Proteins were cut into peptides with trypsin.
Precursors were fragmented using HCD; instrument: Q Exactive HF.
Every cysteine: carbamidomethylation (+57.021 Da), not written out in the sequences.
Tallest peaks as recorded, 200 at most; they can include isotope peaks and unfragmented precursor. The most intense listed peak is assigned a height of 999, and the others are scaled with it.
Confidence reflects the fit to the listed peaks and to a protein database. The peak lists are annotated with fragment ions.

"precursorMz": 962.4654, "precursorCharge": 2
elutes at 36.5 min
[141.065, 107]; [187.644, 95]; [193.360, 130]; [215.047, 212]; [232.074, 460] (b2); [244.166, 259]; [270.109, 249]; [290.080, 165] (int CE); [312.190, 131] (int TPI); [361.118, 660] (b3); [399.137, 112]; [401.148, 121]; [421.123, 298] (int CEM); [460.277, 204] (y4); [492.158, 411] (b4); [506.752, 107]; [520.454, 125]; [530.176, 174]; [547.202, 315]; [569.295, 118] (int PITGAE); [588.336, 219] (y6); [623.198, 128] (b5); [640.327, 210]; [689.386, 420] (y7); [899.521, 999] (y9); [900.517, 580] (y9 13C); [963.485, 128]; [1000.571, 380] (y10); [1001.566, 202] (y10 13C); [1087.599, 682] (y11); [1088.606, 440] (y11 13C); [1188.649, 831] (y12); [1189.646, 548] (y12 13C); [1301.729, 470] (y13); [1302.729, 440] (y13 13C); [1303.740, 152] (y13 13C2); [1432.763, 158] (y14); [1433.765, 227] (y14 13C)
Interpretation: ACEMMLTSTPITGAEALK
Probability: 99%
Could also be: -
Modifications: only the fixed ones
Calculated mass: 1922.9152 Da
Error: +0.6 ppm
Cleavages seen: 11 of 17
Observed mass: 1922.916 Da